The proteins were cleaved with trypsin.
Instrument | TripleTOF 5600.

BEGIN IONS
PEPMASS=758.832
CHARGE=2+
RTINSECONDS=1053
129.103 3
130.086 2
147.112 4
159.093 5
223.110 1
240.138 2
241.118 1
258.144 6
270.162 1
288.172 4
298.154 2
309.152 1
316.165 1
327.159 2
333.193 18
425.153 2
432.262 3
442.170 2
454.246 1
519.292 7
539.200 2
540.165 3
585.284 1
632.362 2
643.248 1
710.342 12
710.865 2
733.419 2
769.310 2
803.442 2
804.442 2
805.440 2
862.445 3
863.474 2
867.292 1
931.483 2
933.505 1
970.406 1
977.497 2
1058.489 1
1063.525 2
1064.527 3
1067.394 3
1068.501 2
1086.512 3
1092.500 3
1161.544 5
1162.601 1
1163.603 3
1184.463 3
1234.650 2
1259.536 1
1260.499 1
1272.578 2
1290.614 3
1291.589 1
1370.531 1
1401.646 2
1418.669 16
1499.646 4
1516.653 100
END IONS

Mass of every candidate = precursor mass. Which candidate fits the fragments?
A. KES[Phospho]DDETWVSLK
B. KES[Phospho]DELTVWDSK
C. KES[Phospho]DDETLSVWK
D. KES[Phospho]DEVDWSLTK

C, KES[Phospho]DDETLSVWK. The b and y ions that match come to 8 for A, 8 for B, 12 for C and 7 for D.

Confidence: very strong, 99%
Peak identities: 129.103 (y1-H2O+), 130.086 (y1-NH3+), 147.112 (y1+), 159.093 (Imm-W), 240.138 (b2-H2O+), 241.118 (b2-NH3+), 258.144 (b2+), 316.165 (y2-NH3+), 333.193 (y2+), 432.262 (y3+), 519.292 (y4+), 540.165 (b4+), 733.419 (y6+), 867.292 (b7-H2O+), 977.497 (y8+), 1067.394 (b9-H2O+), 1086.512 (b10-H3PO4+), 1092.500 (y9+), 1161.544 (y10-H3PO4+), 1184.463 (b10+), 1259.536 (y10+), 1272.578 (b11-H3PO4+), 1370.531 (b11+), 1516.653 (precursor+)